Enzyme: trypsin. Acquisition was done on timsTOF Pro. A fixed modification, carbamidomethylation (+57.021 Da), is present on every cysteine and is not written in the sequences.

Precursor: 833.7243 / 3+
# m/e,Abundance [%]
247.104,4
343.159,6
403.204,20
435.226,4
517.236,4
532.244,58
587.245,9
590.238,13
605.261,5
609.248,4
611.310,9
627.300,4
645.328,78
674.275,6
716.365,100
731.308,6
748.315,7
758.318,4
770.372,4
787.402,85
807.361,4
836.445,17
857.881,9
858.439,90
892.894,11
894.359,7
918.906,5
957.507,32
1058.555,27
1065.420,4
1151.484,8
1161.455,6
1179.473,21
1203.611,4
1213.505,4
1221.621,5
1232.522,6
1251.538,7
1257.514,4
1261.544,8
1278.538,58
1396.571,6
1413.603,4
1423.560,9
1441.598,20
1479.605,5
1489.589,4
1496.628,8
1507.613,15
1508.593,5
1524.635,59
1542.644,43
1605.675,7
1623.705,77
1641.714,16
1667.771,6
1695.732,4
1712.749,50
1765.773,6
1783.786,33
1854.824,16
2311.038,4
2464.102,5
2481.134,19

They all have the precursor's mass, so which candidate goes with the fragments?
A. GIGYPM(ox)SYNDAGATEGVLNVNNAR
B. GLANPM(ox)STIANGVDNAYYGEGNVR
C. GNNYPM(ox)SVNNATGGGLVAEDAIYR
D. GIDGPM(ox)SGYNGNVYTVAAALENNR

Answer D: GIDGPM(ox)SGYNGNVYTVAAALENNR.

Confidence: confident
Peaks accounted for: b4 (343.159), y3 (403.204), y4 (532.244), b6 (587.245), y11(2+) (611.310), y5 (645.328), b7 (674.275), y6 (716.365), y7-17 (770.372), y7 (787.402), y8 (858.439), b9 (894.359), y9 (957.507), y10 (1058.555), b11 (1065.420), b12-18 (1161.455), b12 (1179.473), y11-18 (1203.611), y11 (1221.621), b13 (1278.538), a14 (1413.603), b14 (1441.598), b15-18 (1524.635), b15 (1542.644), b16-18 (1623.705), b16 (1641.714), b17-17 (1695.732), b17 (1712.749), b18-18 (1765.773), b18 (1783.786), b19 (1854.824), y22-18 (2311.038)